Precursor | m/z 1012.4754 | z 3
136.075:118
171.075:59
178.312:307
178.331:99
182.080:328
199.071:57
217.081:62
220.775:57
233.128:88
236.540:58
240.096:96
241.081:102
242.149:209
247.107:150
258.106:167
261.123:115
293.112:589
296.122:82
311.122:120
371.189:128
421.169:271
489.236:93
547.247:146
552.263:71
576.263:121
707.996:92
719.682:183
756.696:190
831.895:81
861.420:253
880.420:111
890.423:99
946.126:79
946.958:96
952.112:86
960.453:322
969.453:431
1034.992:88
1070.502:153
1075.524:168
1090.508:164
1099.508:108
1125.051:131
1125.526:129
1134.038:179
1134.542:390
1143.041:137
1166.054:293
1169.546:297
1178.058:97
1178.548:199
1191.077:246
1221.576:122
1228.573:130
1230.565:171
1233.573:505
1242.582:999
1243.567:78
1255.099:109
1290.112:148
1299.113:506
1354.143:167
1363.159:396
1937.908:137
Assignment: ESPYVEPAGRNPVEHFQPYSAQLQEY (confidence 90%)
Modifications: none
Bonds covered: 12 of 25
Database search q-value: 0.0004
Species: Rhodotorula toruloides
Neutral mass: 3034.404 Da
Specificity: one end was not made by the enzyme
Residues whose order the peaks leave open: E1-S2, P3-V5, P7-H15, F16-Q17, P18-Y19
Annotated peaks:
  182.080 y1
  311.122 y2
  552.263 y4
  1166.054 y20(2+)
  1230.565 y21(2+)
  217.081 b2
  576.263 b5
  831.895 b15(2+)
  1937.908 b17
  969.453 b17(2+)
  1099.508 b19(2+)
  1143.041 b20(2+)
  1178.548 b21(2+)
  1242.582 b22(2+)
  1299.113 b23(2+)
  1363.159 b24(2+)
  293.112 y2-H2O
  421.169 y3-H2O
  1221.576 y21-H2O(2+)
  199.071 b2-H2O
  296.122 b3-H2O
  960.453 b17-H2O(2+)
  1090.508 b19-H2O(2+)
  1134.038 b20-H2O(2+)
  1169.546 b21-H2O(2+)
  1233.573 b22-H2O(2+)
  1290.112 b23-H2O(2+)
  1354.143 b24-H2O(2+)
  233.128 int(PY-CO)
  240.096 int(QE-H2O)
  242.149 int(QL)
  258.106 int(QE)
  261.123 int(PY)
  371.189 int(LQE)
  547.247 int(PYSAQ)
  136.075 Imm-Y
  1134.542 b20-H2O(2+) M+1

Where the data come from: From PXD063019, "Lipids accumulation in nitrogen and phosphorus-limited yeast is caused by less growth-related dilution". Organisms in this study: Yarrowia lipolytica and Rhodotorula toruloides. Experimental condition: strain: IFO0880; material: cells; method: label-free data-dependent acquisition, Orbitrap Fusion Lumos. Digestion enzyme: trypsin. Fragmentation = HCD.